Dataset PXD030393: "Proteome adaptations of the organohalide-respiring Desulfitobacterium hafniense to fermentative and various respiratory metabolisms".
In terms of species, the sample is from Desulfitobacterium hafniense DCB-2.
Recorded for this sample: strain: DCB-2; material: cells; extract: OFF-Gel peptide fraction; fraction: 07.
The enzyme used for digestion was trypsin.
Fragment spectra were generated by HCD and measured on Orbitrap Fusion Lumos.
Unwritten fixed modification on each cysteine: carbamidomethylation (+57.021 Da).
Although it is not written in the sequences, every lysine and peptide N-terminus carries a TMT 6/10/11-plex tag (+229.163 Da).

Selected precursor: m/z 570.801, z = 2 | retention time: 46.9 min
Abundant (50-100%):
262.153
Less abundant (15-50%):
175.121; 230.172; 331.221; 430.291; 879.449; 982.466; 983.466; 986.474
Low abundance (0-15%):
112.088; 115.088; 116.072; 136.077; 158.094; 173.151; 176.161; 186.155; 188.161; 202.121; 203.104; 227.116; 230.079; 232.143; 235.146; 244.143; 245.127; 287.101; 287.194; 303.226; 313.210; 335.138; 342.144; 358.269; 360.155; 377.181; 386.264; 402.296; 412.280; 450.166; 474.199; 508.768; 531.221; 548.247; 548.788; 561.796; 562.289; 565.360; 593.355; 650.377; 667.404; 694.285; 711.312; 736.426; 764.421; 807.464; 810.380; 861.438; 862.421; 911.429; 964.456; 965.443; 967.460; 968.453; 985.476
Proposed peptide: TVYGNDSR
How sure: 0.99
Mods: only the fixed ones | Elemental formula: C45[13C]4H78N13[15N]O17 | Theoretical neutral mass: 1139.5774 Da | Matched intensity: 74% | Bonds covered: 7 of 7 | From protein: NAD-dependent epimerase/dehydratase (Dhaf_4463, B8FVR4) | Location: 166-173 | Protein's organism: Desulfitobacterium hafniense | Neutral mass: 1139.587 Da
Matched peaks:
y1	175.121
y2	262.153
y3	377.181
y5	548.247
y6	711.312
y7	810.380
b1	331.221
b2	430.291
b3	593.355
b4	650.377
b5	764.421
b6	879.449
y1-17	158.094
y2-18	244.143
y2-17	245.127
y3-17	360.155
y4-17	474.199
y5-17	531.221
y6-17	694.285
b2-18	412.280
b6-18	861.438
b6-17	862.421
a1	303.226
a2	402.296
a3	565.360
a5	736.426
prec-18^2+	561.796
prec-17^2+	562.289
internal-ND	230.079
internal-GND	287.101
internal-YGN	335.138
internal-YGND	450.166
Imm-R-17	112.088
Imm-Y	136.077
intact tag	230.172